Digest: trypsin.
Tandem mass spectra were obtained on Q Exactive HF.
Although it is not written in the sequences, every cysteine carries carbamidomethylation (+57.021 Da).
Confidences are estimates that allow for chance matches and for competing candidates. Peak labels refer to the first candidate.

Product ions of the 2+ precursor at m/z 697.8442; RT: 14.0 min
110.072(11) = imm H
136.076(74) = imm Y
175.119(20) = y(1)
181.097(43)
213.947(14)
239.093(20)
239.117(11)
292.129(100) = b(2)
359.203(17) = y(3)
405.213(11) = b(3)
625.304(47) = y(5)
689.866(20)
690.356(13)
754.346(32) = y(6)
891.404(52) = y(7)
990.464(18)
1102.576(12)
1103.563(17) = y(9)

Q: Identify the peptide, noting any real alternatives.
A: YQIVHEHEPSR (99%)

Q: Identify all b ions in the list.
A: b2 and b3.

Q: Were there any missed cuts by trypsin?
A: None were missed.

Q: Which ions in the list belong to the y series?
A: y1, y3, y5, y6, y7 and y9.

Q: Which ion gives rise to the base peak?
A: That peak, m/z 292.129, is b(2): the first 2 residues (YQ), charge 1+.